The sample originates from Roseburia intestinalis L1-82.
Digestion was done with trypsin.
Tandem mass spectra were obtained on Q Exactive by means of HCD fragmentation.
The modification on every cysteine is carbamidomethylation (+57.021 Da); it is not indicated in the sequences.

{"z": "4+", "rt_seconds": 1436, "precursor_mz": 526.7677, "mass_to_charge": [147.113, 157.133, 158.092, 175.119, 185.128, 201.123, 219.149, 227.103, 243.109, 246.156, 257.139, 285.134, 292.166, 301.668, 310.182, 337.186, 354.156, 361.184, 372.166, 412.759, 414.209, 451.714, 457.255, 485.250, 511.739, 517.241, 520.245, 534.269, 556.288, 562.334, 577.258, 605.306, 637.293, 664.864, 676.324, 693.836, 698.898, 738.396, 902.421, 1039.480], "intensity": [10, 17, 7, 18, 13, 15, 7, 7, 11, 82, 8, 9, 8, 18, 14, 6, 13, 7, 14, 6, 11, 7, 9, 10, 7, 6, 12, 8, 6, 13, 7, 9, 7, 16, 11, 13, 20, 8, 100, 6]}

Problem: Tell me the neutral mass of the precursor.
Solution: Multiplying (m/z − 1.00728) by 4 gives a neutral mass of 2103.042 Da.

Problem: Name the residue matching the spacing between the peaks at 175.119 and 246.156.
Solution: Spacing 71.037 -> alanine (A), residue mass 71.037.

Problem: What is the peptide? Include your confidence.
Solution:
* YKNQLALSFHPEVSEDAR (confidence 0.99)

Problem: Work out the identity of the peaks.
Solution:
| m/z | ion |
|---|---|
| 157.133 | int. LA-28 |
| 158.092 | y1-17 |
| 175.119 | y1 |
| 185.128 | int. LA |
| 201.123 | int. LS |
| 227.103 | int. PE |
| 243.109 | int. NQ |
| 246.156 | y2 |
| 257.139 | int. FH-28 |
| 285.134 | int. FH |
| 292.166 | b2 |
| 354.156 | int. SFH-18 |
| 361.184 | y3 |
| 372.166 | int. SFH |
| 451.714 | y8(2+) |
| 485.250 | int. LSFH |
| 517.241 | b4-17 |
| 520.245 | y9(2+) |
| 534.269 | b4 |
| 577.258 | y5 |
| 637.293 | y11(2+) |
| 676.324 | y6 |
| 693.836 | y12(2+) |
| 902.421 | y8 |
| 1039.480 | y9 |

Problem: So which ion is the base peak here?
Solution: The signal at m/z 902.421 corresponds to y8, namely the last 8 residues (PEVSEDAR), charge 1+.

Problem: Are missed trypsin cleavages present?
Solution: No cut occurred after K2, so the count is 1.

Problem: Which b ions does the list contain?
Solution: b2 and b4.